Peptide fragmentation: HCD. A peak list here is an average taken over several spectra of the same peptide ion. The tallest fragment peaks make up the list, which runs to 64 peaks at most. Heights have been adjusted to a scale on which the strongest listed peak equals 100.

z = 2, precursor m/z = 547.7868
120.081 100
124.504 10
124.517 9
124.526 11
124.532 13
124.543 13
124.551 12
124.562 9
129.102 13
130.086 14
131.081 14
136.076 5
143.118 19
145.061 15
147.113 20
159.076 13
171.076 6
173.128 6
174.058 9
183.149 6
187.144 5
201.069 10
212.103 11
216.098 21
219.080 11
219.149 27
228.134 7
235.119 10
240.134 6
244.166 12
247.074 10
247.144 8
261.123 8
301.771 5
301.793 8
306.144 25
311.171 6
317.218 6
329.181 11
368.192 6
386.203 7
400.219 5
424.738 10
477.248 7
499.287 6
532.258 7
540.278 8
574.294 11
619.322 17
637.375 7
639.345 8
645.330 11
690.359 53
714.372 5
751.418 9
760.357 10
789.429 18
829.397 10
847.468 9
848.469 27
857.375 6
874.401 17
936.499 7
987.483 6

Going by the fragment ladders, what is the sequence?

Precursor (2+) at m/z 547.7868: neutral mass 1093.559 Da.

y-ion ladder, read starting at the C-terminus, from H2O plus a proton (19.018):
y1 147.113: +128.095 = K
y3 317.218: +170.105 = a gap, perhaps A + V, or G + L/I
y(n) 477.248: +160.030 = a gap, perhaps C + G
y(n) 619.322: +142.074 = a gap consistent with A + A
y(n) 690.359: +71.037 = A
y(n) 789.429: +99.070 = V
y(n) 936.499: +147.070 = F
Remainder from the last y ion to MH+: 158.07 = a gap, perhaps A + S, or G + T

From the N-terminus, the b series, with one proton (1.007) as its origin:
b2 159.076: +158.069 = a gap, perhaps A + S, or G + T
b3 306.144: +147.068 = F

The steps fix [gap 158.069]FVA[gap 142.074][gap 160.030][gap 170.105]K, where a mass stands for residues that they leave open.

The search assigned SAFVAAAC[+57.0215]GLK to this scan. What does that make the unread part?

- SA: calculated 158.069, observed 158.069
- AA: calculated 142.074, observed 142.074
- C[+57.0215]: calculated 160.031, observed 160.030
- GL: calculated 170.106, observed 170.105
Total: 1093.559 Da calculated, 1093.559 Da from the precursor.

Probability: 0.99
Explained peaks:
120.081,Imm-F
129.102,y(1)-H2O
130.086,y(1)-NH3
131.081,a(2)
147.113,y(1)
159.076,b(2)
306.144,b(3)
317.218,y(3)
477.248,y(4)
619.322,y(6)
690.359,y(7)
789.429,y(8)
936.499,y(9)